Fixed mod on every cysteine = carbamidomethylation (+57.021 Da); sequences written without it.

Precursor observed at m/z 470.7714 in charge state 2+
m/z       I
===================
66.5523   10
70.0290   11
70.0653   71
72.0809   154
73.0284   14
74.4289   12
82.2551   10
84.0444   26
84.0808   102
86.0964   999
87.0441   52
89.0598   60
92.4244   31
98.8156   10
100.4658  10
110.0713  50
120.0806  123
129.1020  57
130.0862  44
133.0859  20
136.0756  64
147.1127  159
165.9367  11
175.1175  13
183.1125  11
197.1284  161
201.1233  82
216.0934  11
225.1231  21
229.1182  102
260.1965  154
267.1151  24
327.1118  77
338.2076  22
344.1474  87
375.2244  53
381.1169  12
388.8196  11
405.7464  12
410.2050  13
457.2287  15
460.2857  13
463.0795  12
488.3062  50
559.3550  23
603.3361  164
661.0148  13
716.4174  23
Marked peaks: 147.1127 (y1), 260.1965 (y2), 375.2244 (y3), 488.3062 (y4), 603.3361 (y5), 716.4174 (y6), 225.1231 (b2), 338.2076 (b3), 129.1020 (y1-H2O), 130.0862 (y1-NH3), 84.0444 (a1), 197.1284 (a2), 201.1233 (internal-LD-CO), 229.1182 (internal-LD), 344.1474 (internal-DLD), 457.2287 (internal-LDLD), 84.0808 (immonium K-NH3), 86.0964 (immonium L/I)
Possible identities:
- [Gln->pyro-Glu]-QLLDLDIK, 99%
Mods: cyclisation to pyroglutamate on the N-terminus | Molecular formula: C43H73N9O14 | Error: +0.6 ppm | Neutral mass: 939.528 Da

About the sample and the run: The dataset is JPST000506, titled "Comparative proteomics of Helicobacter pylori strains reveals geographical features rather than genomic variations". Sample details: organism: Helicobacter pylori. Digest: trypsin.